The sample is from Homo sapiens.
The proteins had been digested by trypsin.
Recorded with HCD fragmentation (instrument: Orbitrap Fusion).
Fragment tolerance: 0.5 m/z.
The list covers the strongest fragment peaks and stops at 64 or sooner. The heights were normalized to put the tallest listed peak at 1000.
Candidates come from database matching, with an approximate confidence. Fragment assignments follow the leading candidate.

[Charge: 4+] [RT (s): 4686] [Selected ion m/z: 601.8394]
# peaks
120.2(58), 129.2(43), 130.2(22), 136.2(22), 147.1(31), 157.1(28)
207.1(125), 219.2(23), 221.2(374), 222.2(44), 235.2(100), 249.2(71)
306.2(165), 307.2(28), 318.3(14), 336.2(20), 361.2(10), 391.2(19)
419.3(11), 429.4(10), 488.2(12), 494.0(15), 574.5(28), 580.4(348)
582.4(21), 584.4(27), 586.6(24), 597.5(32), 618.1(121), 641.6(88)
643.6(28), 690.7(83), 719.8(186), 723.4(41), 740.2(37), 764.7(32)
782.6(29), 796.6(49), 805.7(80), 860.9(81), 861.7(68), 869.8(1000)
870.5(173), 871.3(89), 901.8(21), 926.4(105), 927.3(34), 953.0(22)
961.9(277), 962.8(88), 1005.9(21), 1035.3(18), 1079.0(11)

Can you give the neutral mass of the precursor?
Neutral mass = 4 × (m/z − 1.00728) = 2403.328 Da.

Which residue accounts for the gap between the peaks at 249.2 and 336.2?
The spacing comes out at 87.0. That corresponds to serine (S), residue mass 87.0.

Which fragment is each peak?
mz,ion
147.1,y1
643.6,y10++
869.8,y14++
580.4,y14+++
926.4,y15++
961.9,y16++
641.6,y16+++
690.7,y17+++
719.8,y18+++
249.2,b2
336.2,b3
129.2,y1-H2O
870.5,y7-H2O
221.2,a2
618.1,y5 or y15+++
860.9,y14-H2O++ or y14-NH3++
597.5,precursor-H2O++++
120.2,immonium F

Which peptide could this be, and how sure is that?
TFSFAIPLIERLQRNQETIK (confidence 0.99)

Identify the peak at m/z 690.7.
You are looking at y17+++ at m/z 690.7, which corresponds to the last 17 residues (FAIPLIERLQRNQETIK), charge 3+.

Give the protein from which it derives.
ATP-dependent RNA helicase DDX50 (DDX50, Q9BQ39), residues 188 to 207.